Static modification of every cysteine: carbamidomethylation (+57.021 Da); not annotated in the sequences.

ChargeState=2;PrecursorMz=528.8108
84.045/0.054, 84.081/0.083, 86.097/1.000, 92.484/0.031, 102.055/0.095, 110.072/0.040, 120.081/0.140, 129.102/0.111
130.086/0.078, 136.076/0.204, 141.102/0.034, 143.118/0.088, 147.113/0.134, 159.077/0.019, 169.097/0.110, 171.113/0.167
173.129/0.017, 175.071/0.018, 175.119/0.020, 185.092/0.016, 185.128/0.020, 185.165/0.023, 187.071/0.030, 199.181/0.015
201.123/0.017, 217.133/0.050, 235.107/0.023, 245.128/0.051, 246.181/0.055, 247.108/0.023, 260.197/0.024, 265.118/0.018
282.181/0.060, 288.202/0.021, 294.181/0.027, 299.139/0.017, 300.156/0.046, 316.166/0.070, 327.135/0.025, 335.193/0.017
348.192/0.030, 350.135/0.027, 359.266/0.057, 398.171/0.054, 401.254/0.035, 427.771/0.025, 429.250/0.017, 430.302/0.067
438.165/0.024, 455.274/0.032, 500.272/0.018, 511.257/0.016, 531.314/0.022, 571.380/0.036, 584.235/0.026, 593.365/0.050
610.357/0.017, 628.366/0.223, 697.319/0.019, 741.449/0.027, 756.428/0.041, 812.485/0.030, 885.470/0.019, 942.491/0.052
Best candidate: FPALPPVSTK
ID confidence: 99%
Chemical formula: C51H81N11O13; Backbone bonds with an ion: 7 of 9; Neutral mass: 1055.607 Da
Explained peaks: 147.113 -> y1 | 335.193 -> y3 | 531.314 -> y5 | 628.366 -> y6 | 741.449 -> y7 | 812.485 -> y8 | 455.274 -> y9^2 | 245.128 -> b2 | 316.166 -> b3 | 429.250 -> b4 | 129.102 -> y1-H2O | 130.086 -> y1-NH3 | 610.357 -> y6-H2O | 217.133 -> a2 | 401.254 -> a4 | 141.102 -> internal-PA-CO | 169.097 -> internal-PA | 185.128 -> internal-AL | 282.181 -> internal-PAL | 294.181 -> internal-PPV | 84.081 -> immonium K-NH3 | 86.097 -> immonium L/I | 120.081 -> immonium F

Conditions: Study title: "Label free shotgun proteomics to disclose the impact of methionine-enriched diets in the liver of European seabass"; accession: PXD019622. Sample from Dicentrarchus labrax. The sample: material: liver; time: 85 days of feeding. The digesting enzyme was trypsin. The mass spectrometer used for acquisition was Q Exactive.